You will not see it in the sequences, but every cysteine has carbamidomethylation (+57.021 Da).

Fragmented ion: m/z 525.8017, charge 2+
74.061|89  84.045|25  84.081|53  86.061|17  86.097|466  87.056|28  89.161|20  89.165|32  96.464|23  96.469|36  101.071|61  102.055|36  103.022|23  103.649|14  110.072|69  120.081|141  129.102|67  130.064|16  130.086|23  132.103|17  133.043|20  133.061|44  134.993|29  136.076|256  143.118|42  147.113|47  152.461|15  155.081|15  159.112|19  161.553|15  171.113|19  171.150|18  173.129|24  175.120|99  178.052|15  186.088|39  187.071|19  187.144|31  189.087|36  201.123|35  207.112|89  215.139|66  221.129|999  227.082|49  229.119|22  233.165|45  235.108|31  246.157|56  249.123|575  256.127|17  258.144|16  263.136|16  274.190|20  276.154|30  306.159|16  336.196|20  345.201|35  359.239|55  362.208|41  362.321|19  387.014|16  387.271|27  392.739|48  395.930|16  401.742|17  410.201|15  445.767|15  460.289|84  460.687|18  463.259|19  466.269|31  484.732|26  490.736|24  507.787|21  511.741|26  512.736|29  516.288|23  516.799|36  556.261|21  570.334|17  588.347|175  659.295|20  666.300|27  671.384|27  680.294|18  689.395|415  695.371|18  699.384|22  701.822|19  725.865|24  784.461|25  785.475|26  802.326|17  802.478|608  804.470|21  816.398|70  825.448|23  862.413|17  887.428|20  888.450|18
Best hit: TFLTQTLAR, secure
Mods: none; Mass error: +1.8 ppm; Cleavages seen: 7 of 8; Precursor neutral mass: 1049.589 Da; Order not fixed by the main ion series: T1-F2
Assigned peaks: 74.061 is a1, 84.045 is Imm-Q-NH3, 86.097 is Imm-L/I, 101.071 is Imm-Q, 120.081 is Imm-F, 175.120 is y1, 187.144 is internal-LT-CO, 215.139 is internal-LT, 221.129 is a2, 246.157 is y2, 249.123 is b2, 336.196 is y6-H2O++, 345.201 is y6++, 359.239 is y3, 362.208 is b3, 392.739 is y7-H2O++, 401.742 is y7++, 460.289 is y4, 463.259 is b4, 466.269 is y8-H2O++, 516.799 is precursor-H2O++, 570.334 is y5-H2O, 588.347 is y5, 671.384 is y6-H2O, 689.395 is y6, 784.461 is y7-H2O, 802.478 is y7

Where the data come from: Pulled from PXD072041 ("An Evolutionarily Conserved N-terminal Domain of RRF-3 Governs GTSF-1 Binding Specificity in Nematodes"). The study covers Caenorhabditis briggsae and Pristionchus pacificus. The proteins were cleaved with trypsin. The instrument was Q Exactive Plus, and the fragmentation method was HCD.